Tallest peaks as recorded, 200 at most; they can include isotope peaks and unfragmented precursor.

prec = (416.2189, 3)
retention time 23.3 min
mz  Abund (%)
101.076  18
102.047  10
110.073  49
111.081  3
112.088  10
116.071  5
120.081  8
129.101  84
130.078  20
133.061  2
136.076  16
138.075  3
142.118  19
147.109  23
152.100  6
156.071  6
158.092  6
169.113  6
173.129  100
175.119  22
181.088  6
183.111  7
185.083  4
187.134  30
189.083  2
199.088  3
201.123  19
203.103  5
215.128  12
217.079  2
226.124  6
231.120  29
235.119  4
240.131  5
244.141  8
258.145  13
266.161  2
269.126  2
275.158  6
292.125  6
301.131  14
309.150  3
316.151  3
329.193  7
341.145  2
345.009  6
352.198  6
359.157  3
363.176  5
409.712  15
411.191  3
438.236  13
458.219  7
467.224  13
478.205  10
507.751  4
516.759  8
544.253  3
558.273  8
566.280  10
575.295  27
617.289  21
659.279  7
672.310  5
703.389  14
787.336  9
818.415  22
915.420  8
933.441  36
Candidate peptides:
1. ITVDDKHYQK - 99%
Formula: C55H87N15O18
Error: -0.4 ppm
Matched intensity: 39%
Cleavages seen: 6 of 9
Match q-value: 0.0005
Precursor neutral mass: 1245.635 Da
Order not fixed by the main ion series: I1-T2, Y8-K10
Annotated peaks: 110.073 -> imm H, 129.101 -> y1-H2O, 136.076 -> imm Y, 258.145 -> y2-NH3, 316.151 -> int. TVD, 352.198 -> y5²⁺, 359.157 -> int. DDK, 409.712 -> y6²⁺, 438.236 -> y3, 458.219 -> y7-H2O²⁺, 467.224 -> y7²⁺, 507.751 -> y8-H2O²⁺, 516.759 -> y8²⁺, 544.253 -> int. DKHY, 558.273 -> y4-NH3, 575.295 -> y4, 703.389 -> y5, 818.415 -> y6, 933.441 -> y7

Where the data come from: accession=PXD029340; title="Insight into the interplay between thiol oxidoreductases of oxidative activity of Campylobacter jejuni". The origin of the sample is Campylobacter jejuni subsp. jejuni 81116. Periplasmic extracts (TSE osmotic shock), TCA precipitation, TCEP reduction, MMTS blocking, trypsin digestion, Oasis SPE; nanoAcquity UPLC BEH C18 (160 min ACN gradient) coupled to Q Exactive; pooled samples also measured in three m/z ranges. The sample: strain: 81116; genome: CP000814; material: cells; extract: periplasmic proteins (osmotic shock, TCA precipitation); medium: BHI with 5% fetal bovine serum; time: 16-18 h; setting: microaerobic, 37 °C. The proteins were cleaved with trypsin. MS used: Q Exactive.